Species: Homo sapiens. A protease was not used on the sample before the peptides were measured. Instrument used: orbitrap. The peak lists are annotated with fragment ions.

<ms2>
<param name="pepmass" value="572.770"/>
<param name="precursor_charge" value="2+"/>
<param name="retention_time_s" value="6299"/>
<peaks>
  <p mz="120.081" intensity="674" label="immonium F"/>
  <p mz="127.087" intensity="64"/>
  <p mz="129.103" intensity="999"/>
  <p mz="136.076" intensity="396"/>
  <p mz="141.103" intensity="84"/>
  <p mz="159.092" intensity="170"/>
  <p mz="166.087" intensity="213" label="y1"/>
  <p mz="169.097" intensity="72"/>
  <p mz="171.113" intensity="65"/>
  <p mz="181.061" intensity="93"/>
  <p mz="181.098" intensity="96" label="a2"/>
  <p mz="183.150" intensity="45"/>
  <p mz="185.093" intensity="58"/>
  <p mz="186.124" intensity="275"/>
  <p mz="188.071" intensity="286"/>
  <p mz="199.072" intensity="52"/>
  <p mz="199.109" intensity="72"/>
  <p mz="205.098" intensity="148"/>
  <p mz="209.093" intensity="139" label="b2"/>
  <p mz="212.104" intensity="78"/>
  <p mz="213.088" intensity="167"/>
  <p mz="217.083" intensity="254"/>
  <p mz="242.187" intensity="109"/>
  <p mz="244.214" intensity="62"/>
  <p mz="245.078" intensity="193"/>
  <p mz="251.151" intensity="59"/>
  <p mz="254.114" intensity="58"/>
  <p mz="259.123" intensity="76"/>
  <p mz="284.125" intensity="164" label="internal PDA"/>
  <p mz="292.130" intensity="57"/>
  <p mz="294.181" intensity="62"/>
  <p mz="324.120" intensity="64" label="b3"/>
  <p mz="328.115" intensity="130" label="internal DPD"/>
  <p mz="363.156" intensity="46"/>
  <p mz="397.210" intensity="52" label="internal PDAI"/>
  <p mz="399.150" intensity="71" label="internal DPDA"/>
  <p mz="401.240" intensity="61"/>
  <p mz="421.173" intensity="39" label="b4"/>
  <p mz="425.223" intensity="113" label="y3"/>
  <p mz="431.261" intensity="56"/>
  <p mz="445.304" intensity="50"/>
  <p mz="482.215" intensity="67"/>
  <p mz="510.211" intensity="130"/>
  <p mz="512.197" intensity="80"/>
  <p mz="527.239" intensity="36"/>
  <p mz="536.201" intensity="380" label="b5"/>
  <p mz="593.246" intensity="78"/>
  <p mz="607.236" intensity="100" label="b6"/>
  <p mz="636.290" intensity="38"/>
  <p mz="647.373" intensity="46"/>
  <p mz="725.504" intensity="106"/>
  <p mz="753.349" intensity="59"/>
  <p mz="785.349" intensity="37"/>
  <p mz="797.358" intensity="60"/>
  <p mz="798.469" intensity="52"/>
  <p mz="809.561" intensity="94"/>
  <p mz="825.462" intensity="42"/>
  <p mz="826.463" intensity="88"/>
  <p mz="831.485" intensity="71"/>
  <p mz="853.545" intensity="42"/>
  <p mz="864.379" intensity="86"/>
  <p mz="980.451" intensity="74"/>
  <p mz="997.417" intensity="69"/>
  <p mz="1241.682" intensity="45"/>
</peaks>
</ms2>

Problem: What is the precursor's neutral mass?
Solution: 1143.525 Da, calculated as (m/z − 1.00728) × 2.

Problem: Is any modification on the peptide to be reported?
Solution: The answer is yes: cyclisation to pyroglutamate on the N-terminus.

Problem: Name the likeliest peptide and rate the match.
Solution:
1. (-17.03)-QPDPDAIKMF	99%

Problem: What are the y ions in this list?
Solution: y1 and y3.